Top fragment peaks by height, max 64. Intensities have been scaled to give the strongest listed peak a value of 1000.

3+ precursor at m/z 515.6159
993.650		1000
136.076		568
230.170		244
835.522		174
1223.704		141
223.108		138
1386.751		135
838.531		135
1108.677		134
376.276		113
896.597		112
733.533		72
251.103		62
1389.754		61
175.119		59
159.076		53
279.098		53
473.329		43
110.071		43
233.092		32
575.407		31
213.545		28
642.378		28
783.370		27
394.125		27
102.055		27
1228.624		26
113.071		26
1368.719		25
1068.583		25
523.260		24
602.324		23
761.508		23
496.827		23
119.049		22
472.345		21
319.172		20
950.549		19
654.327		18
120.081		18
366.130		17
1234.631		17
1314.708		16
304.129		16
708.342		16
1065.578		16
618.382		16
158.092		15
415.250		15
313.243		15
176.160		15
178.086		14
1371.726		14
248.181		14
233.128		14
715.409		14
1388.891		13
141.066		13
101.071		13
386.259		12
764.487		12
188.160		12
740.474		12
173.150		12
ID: ASYDDPYK[+229.1629]K[+229.1629]
Confidence in the match: 99%
Modified residues: a TMT 6/10/11-plex tag on K8 and a TMT 6/10/11-plex tag on K9
Precursor mass error: -1.9 ppm
Matched intensity: 67%
Bond coverage: 7 of 8
Protein: RNA-binding protein 14 (RBM14, Q96PK6)
Protein's organism: Homo sapiens
Order not fixed by the main ion series: A1-S2
Peak labels: 136.076 [immonium Y], 141.066 [b(2)-H2O], 159.076 [b(2)], 223.108 [internal SY-CO], 230.170 [whole tag], 233.092 [internal SY-H2O], 251.103 [internal SY], 279.098 [internal YD], 304.129 [b(3)-H2O], 366.130 [internal SYD], 376.276 [y(1)], 394.125 [internal YDD], 618.382 [internal PYK[+229.1629]], 733.533 [y(2)], 896.597 [y(3)], 993.650 [y(4)], 1108.677 [y(5)], 1223.704 [y(6)]

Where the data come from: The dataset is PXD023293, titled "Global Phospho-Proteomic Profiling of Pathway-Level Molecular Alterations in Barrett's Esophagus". Taxon: Homo sapiens. Peptides were generated by digestion with trypsin. Acquisition instrument: Q Exactive HF-X. The software merged each recognised isotope cluster into one peak at charge 1.